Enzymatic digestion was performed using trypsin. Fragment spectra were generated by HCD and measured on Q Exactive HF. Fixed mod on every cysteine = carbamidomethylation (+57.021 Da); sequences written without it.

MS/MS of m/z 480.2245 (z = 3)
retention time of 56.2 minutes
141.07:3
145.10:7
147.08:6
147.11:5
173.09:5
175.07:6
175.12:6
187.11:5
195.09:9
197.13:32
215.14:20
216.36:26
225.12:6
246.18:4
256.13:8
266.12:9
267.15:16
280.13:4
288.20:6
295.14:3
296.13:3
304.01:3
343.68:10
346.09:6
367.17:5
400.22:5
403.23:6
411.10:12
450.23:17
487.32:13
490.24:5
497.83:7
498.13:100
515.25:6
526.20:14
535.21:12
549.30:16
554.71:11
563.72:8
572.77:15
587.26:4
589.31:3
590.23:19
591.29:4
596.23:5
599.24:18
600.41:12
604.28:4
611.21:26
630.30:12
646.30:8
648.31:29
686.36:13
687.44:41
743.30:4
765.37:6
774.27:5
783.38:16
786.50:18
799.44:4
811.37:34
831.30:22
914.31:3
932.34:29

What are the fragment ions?
y1 +R (175.12); y4 +STS (450.23); y5 +V (549.30); y6 +H (686.36); y6++ (343.68); y7 +L (799.44); y7++ (400.22); y9++ +DD (515.25); y10++ +D (572.77); y11++ +F (646.30); b2 +FF (295.14); a2 (267.15)

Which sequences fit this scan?
FFDDDLHVSTSR
Assignment confidence: confident, 99%
Alternatives: none found

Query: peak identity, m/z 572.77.
m/z 572.77 is labelled y10++, which refers to the last 10 residues (DDDLHVSTSR), charge 2+.

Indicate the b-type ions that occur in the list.
b2.